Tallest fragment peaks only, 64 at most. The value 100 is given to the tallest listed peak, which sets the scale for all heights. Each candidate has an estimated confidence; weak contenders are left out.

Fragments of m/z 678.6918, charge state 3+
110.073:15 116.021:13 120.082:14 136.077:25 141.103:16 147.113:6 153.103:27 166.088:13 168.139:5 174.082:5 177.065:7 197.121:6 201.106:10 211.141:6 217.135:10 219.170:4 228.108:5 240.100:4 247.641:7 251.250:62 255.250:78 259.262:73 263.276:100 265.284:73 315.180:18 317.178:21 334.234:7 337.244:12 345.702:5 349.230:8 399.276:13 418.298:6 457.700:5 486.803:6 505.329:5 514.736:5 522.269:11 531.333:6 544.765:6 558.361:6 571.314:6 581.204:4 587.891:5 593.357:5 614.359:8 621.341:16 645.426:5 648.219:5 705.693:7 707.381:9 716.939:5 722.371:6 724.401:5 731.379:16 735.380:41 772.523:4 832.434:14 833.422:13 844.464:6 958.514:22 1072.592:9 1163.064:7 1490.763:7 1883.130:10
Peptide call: [TMTpro]-GC[Carbamidomethyl]VNPMINIEQLWR
Confidence: strong, 90%
Calculated mass: 2033.0511 Da; Mass error: +1.2 ppm; Intensity explained: 14%; Cleavages seen: 7 of 13; Protein match: Cleavage stimulation factor subunit 3 (Cstf3, G3GYX4); Location: 175-188; Protein's organism: Cricetulus griseus
Peak annotations: 731.379 y5; 844.464 y6; 958.514 y7; 707.381 y11²⁺; 522.269 b2; 621.341 b3; 735.380 b4; 832.434 b5

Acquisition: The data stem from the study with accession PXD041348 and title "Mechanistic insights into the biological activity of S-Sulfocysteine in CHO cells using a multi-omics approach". The sample originates from Cricetulus griseus. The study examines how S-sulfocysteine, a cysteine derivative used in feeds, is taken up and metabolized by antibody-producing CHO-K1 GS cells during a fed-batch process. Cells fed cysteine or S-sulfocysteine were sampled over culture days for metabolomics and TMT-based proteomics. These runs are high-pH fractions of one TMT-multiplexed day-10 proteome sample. Digestion of the proteins employed trypsin. Instrument | timsTOF Pro.